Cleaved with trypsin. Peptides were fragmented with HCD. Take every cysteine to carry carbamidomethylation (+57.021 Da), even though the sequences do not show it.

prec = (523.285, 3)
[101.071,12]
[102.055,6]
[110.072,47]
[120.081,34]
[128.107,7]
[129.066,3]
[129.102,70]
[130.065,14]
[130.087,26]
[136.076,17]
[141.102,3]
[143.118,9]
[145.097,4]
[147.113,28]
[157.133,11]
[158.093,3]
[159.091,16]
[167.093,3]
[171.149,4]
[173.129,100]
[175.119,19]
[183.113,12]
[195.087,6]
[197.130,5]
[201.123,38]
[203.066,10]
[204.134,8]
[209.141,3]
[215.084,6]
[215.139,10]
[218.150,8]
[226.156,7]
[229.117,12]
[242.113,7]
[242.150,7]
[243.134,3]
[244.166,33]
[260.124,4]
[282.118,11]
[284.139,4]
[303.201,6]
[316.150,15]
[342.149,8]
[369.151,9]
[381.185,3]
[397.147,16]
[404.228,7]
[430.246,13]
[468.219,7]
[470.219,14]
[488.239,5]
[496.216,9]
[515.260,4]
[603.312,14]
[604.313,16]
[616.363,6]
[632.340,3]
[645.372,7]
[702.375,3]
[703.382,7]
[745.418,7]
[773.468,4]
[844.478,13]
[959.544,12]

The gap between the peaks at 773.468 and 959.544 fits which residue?
They sit 186.076 apart, and that matches tryptophan (W) (residue mass 186.079).

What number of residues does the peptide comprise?
13 residues long.

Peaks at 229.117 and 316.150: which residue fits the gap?
The two peaks differ by 87.033; this matches serine (S), residue mass 87.032.

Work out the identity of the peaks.
mz,ion
101.071,immonium Q
110.072,immonium H
129.102,y1-H2O
130.087,y1-NH3
147.113,y1
159.091,immonium W
201.123,a2
218.150,y2
229.117,b2
282.118,internal SGH
316.150,b3
381.185,internal SGHV
397.147,internal DSGH
404.228,y3
515.260,y4-NH3
645.372,y5
773.468,y6
959.544,y7

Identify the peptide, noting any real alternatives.
LDSGHVWKLQWAK
Certainty: near certain

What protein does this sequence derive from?
FYVE, RhoGEF and PH domain-containing protein 3 (FGD3, Q5JSP0), residues 666 to 678.

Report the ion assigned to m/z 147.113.
Ion y1 is the peak at m/z 147.113: the last residue (K), charge 1+.

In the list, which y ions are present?
y1, y2, y3, y5, y6 and y7.